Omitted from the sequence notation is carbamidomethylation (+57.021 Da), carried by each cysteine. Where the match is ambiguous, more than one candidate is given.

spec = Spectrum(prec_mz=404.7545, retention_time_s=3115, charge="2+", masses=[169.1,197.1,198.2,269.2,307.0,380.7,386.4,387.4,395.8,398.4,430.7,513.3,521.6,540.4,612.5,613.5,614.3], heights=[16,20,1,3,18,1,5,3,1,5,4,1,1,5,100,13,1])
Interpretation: VPVLQPR
Reliability: 65%
Fragment matches:
- 169.1: a2
- 197.1: b2
- 307.0: y5²⁺
- 612.5: y5
- 613.5: y5 isotope

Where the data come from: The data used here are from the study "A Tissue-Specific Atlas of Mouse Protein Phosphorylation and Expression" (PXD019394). Species: Mus musculus. Tissue protein extracts separated by SDS-PAGE (65 µg), gel slices digested in-gel with trypsin; phosphopeptides enriched by SCX fractionation and IMAC; LC-MS/MS on LTQ-Velos-Orbitrap. Conditions of this sample: run type: fraction series; material: brain; extract: whole proteome, in-gel tryptic digest; fraction: 5. enzyme=trypsin. The method of fragmentation was CID. Expect fragment mass errors of up to 0.5 m/z.